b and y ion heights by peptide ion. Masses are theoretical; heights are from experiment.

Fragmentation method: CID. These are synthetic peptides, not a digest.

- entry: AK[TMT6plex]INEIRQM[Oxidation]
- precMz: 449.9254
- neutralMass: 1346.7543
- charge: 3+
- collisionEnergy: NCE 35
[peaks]
429.302 = 100 = b2
542.386 = 48 = b3
563.297 = 45 = y4
403.695 = 40 = y6^2
591.861 = 40 = b8^2
393.240 = 37 = b5^2
527.832 = 23 = b7^2
328.718 = 17 = b4^2
692.340 = 17 = y5
166.053 = 15 = y1
460.237 = 9 = y7^2
294.112 = 6 = y2
806.383 = 6 = y6
271.697 = 3 = b3^2
656.429 = 3 = b4
785.472 = 3 = b5
346.673 = 2 = y5^2
449.782 = 2 = b6^2
638.866 = 2 = y8^2

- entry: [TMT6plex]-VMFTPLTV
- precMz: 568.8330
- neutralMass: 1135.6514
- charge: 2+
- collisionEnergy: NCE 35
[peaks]
708.395 = 100 = b4
429.271 = 72 = y4
918.532 = 48 = b6
460.279 = 28 = b2
219.134 = 17 = y2
530.318 = 10 = y5
607.348 = 10 = b3

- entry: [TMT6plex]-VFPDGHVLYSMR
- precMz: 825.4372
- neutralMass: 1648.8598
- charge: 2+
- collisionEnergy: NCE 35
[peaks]
962.488 = 100 = y8
688.387 = 75 = b4
1174.567 = 60 = y10
1321.636 = 40 = y11
476.307 = 33 = b2
329.239 = 29 = b1
441.737 = 12 = b6^2
547.813 = 11 = b8^2
491.271 = 10 = b7^2
661.322 = 10 = y11^2
768.407 = 10 = y6
669.339 = 9 = y5
745.408 = 9 = b5
882.467 = 8 = b6
981.536 = 8 = b7
556.255 = 6 = y4
1094.620 = 6 = b8
587.787 = 5 = y10^2
629.345 = 5 = b9^2
1077.515 = 5 = y9
1257.683 = 5 = b9
1475.755 = 5 = b11
539.261 = 4 = y9^2
738.381 = 4 = b11^2
905.466 = 4 = y7
393.191 = 3 = y3
453.237 = 2 = y7^2
672.861 = 2 = b10^2
1344.715 = 2 = b10
573.360 = 1 = b3